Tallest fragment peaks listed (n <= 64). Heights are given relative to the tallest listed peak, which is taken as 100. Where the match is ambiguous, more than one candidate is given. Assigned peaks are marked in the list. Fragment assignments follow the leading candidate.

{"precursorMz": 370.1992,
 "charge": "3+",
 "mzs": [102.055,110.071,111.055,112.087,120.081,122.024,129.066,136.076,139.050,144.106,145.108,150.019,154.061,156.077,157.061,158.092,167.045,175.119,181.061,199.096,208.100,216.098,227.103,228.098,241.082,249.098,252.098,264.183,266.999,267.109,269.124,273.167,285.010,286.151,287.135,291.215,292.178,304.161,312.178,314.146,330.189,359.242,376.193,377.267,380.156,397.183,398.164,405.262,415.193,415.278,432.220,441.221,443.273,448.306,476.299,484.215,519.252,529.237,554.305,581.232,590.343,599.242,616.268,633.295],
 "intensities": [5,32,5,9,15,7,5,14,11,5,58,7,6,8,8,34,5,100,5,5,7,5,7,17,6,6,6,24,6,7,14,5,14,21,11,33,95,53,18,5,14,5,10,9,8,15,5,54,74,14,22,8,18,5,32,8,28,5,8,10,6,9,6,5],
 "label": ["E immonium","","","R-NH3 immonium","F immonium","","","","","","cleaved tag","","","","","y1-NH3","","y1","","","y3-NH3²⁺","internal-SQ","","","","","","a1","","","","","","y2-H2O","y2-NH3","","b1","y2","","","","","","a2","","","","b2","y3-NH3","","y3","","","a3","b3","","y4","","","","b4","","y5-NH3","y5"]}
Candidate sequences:
1) (itraq4)-FLANSQER [99%]
PTMs: an iTRAQ 4-plex tag on the N-terminus | Elemental formula: C45[13C]3H77N14[15N]O15 | Calculated mass: 1107.5795 Da | Backbone bonds with an ion: 7 of 7 | From protein: Protein MENT (Ment, Q569E4) | Protein positions: 148-155 | Protein's organism: Mus musculus | Precursor neutral mass: 1107.576 Da

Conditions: This one is from Mus musculus. Enzymatic digestion was performed using trypsin. Instrument | Q Exactive.